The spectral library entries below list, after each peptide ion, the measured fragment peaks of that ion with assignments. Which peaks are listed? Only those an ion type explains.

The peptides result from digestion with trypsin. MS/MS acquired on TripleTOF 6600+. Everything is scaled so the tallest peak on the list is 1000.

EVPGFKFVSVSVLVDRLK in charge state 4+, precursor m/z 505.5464
productMz:159.1118; height:64; assignment:int. VS-CO
productMz:187.1051; height:128; assignment:int. VS
productMz:201.1216; height:419; assignment:a2
productMz:208.6520; height:64; assignment:y3++
productMz:211.1077; height:96; assignment:b2-H2O
productMz:229.1140; height:128; assignment:b2
productMz:274.1391; height:64; assignment:int. SVS
productMz:416.2910; height:81; assignment:y3
productMz:465.2930; height:96; assignment:y8++
productMz:514.8250; height:96; assignment:y9++
productMz:531.3249; height:161; assignment:y4
productMz:565.3434; height:128; assignment:y15+++
productMz:607.8708; height:128; assignment:y11++
productMz:630.3882; height:387; assignment:y5
productMz:743.4713; height:404; assignment:y6
productMz:929.5782; height:96; assignment:y8
productMz:1115.6780; height:195; assignment:y10
productMz:1791.0541; height:1000; assignment:y16
Chance of being right: 0.99

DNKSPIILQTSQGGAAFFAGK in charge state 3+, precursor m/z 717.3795
productMz:129.1027; height:549; assignment:y1-H2O
productMz:171.0767; height:199; assignment:b3-NH3++
productMz:204.1365; height:199; assignment:y2
productMz:230.0770; height:150; assignment:b2
productMz:275.1724; height:199; assignment:y3
productMz:422.2343; height:249; assignment:y4
productMz:445.2043; height:150; assignment:b4
productMz:555.8129; height:199; assignment:b10++
productMz:569.3129; height:349; assignment:y5
productMz:711.3796; height:203; assignment:y7
productMz:750.4221; height:399; assignment:b7-H2O
productMz:768.4210; height:1000; assignment:b7
productMz:825.4231; height:851; assignment:y9
productMz:864.4796; height:199; assignment:b8-NH3
productMz:881.5263; height:601; assignment:b8
productMz:936.4559; height:150; assignment:y10-NH3
productMz:953.4916; height:199; assignment:y10
productMz:1009.5488; height:150; assignment:b9
productMz:1141.5580; height:299; assignment:y12
productMz:1269.6024; height:150; assignment:y13
Chance of being right: 0.98

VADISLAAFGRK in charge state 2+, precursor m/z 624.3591
productMz:171.1125; height:28; assignment:b2
productMz:286.1439; height:97; assignment:b3
productMz:303.2092; height:14; assignment:y2
productMz:360.2345; height:14; assignment:y3
productMz:468.2486; height:35; assignment:b5-H2O
productMz:507.2942; height:49; assignment:y4
productMz:539.3041; height:35; assignment:y10++
productMz:574.8278; height:49; assignment:y11++
productMz:578.3419; height:56; assignment:y5
productMz:649.3773; height:141; assignment:y6
productMz:741.4122; height:14; assignment:b8
productMz:762.4605; height:63; assignment:y7
productMz:831.4704; height:14; assignment:y8-H2O
productMz:849.4980; height:196; assignment:y8
productMz:962.5782; height:49; assignment:y9
productMz:1077.6187; height:42; assignment:y10
productMz:1247.7131; height:1000; assignment:precursor
Chance of being right: 0.99